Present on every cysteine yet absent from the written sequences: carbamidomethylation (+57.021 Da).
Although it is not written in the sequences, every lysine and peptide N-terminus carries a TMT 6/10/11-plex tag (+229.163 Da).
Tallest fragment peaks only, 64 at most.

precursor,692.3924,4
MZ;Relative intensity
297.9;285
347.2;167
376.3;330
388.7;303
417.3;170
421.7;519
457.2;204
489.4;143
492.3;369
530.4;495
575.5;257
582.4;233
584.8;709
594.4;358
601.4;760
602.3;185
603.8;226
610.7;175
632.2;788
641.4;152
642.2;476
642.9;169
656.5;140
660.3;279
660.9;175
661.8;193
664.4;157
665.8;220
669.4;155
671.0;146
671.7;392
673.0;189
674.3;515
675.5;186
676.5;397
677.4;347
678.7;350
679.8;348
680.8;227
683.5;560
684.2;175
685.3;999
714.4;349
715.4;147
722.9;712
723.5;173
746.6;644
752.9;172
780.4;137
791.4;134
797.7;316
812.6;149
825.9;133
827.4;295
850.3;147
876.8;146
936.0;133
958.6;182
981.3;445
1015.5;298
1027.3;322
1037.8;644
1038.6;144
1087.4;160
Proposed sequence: GIGHVIKVPDNYGDEIAIELR
Reliability: almost certain, 99%
Monoisotopic mass: 2765.5482 Da | Precursor error: -2.8 ppm | Bond coverage: 13 of 20 | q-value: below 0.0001 | Source protein: Regulator of nonsense transcripts 1 (Upf1, A0A0U1RS25) | Observed mass: 2765.540 Da | Stretches of unproven order: G1-G3, P9-Y12, E19-R21
Peak annotations: 417.3 y3; 530.4 y4; 601.4 y5; 714.4 y6; 958.6 y8; 1015.5 y9; 752.9 y13 2+; 981.3 y15 2+; 1037.8 y16 2+; 1087.4 y17 2+; 457.2 b3; 594.4 b4; 297.9 b4 2+; 347.2 b5 2+; 582.4 b7 2+; 632.2 b8 2+; 876.8 b12 2+; 584.8 b12 3+; 642.2 b14 3+; 1027.3 b15 2+; 685.3 b15 3+; 722.9 b16 3+; 746.6 b17 3+; 602.3 y5 isotope; 715.4 y6 isotope

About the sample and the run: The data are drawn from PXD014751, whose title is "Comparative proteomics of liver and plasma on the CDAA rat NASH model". The sample was obtained from Rattus norvegicus. Conditions of this sample: strain: Han Wistar (RjHan:WI); time: 12 weeks on diet; diet: CDAA and CSAA animals mixed in one TMT plex. The peptides come from proteins digested with trypsin. Spectra were recorded on Orbitrap Fusion Lumos using CID fragmentation. Fragments were measured at unit resolution, so match them within 0.5 m/z.